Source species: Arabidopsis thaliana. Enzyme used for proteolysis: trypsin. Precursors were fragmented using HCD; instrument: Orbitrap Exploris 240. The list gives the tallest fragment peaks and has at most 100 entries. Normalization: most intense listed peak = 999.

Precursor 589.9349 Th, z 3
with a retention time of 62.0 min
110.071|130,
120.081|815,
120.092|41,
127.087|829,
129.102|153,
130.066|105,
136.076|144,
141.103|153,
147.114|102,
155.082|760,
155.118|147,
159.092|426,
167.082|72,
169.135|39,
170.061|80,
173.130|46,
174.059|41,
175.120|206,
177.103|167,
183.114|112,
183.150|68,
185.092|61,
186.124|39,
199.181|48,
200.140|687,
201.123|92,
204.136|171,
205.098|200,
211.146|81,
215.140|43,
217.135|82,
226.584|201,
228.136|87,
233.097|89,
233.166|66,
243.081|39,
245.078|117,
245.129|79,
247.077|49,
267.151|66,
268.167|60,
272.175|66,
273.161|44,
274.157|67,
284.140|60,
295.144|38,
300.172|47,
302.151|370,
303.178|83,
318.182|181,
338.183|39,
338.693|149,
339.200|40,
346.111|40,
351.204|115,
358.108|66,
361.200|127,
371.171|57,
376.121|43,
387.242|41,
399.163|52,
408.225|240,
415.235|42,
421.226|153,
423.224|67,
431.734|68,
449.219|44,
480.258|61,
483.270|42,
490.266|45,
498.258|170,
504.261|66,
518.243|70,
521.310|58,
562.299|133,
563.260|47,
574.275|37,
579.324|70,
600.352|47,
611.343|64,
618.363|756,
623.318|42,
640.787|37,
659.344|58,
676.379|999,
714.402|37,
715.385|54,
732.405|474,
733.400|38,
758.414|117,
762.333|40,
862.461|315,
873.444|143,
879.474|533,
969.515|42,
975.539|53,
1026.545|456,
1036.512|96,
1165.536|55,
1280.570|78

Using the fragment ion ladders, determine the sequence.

The precursor ion at m/z 589.9349 carries charge 3+, so its neutral mass is 1766.783 Da.

y ladder, read from the C-terminal end, beginning with water plus a proton (19.018):
y1 175.120: +156.102 = R
y2 361.200: +186.080 = W
y3 498.258: +137.058 = H
y4 611.343: +113.085 = L/I
y5 758.414: +147.071 = F
y6 873.444: +115.030 = D
y7 1036.512: +163.068 = Y
y8 1165.536: +129.024 = E
y9 1280.570: +115.034 = D
Spacing between the final y ion and MH+: 487.22 = an unread stretch

Reading, N- to C-terminus: [gap 487.22]DEYDFLHWR (unresolved stretches are given as masses). I and L are not distinguished.

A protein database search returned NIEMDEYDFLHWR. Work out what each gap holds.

487.22 Da is NIEM, whose residues add up to 487.210.
Calculated mass 1766.772 Da; observed 1766.783 Da.

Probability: 99%
Identified fragments: 175.120 (y1); 361.200 (y2); 498.258 (y3); 611.343 (y4); 758.414 (y5); 873.444 (y6); 1036.512 (y7); 1165.536 (y8); 1280.570 (y9); 640.787 (y9^2); 228.136 (b2); 574.275 (y8-H2O^2); 200.140 (a2); 358.108 (internal EMD-H2O); 376.121 (internal EMD); 110.071 (immonium H); 120.081 (immonium F); 136.076 (immonium Y); 159.092 (immonium W)
Looks chimeric with: GFIWPVAAYR (2+), giving 205.098 (b2); 318.182 (b3); 338.183 (y2); 480.258 (y4); 504.261 (b4); 579.324 (y5); 676.379 (y6); 862.461 (y7); 975.539 (y8)